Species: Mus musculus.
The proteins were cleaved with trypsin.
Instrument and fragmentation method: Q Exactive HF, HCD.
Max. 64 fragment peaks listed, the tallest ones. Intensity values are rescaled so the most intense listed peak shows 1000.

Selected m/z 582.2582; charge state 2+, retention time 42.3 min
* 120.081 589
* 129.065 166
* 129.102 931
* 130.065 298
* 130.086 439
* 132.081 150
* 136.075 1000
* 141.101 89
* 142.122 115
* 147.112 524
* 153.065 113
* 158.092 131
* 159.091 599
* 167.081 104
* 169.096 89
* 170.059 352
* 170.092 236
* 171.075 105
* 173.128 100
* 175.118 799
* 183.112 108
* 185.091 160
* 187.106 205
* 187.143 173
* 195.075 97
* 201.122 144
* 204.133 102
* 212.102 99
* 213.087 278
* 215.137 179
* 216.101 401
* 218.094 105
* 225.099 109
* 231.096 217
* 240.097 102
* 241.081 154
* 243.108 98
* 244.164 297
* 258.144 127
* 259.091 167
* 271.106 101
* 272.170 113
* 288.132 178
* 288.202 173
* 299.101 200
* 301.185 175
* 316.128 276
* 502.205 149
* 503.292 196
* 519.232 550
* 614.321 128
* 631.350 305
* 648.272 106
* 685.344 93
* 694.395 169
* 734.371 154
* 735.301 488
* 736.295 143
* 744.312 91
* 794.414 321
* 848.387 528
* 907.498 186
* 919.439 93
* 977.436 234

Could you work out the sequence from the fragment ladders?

For the precursor at m/z 582.2582 in charge state 2+, the neutral mass is 1162.502 Da.

Series: y; read from: C-terminus; start: water plus a proton (19.018):
y1 175.118: +156.100 = R
y 519.232: +344.114 = an unresolved gap
y 648.272: +129.040 = E
y 735.301: +87.029 = S
y 848.387: +113.086 = L/I
y 977.436: +129.049 = E
What remains between the final y ion and the whole peptide (MH+)? 186.07 = W

Partial sequence: WELSE[344.114 Da]R. Mass does not tell L from I, so L stands for either.

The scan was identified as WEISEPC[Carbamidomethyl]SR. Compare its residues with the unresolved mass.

PC[Carbamidomethyl]S weighs 344.115, for the gap of 344.114.
Total: 1162.508 Da calculated, 1162.502 Da from the precursor.

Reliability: 99%
Explained peaks: 175.118 [y1], 519.232 [y4], 648.272 [y5], 735.301 [y6], 848.387 [y7], 977.436 [y8], 316.128 [b2], 158.092 [y1-NH3], 502.205 [y4-NH3], 288.132 [a2], 159.091 [imm. W]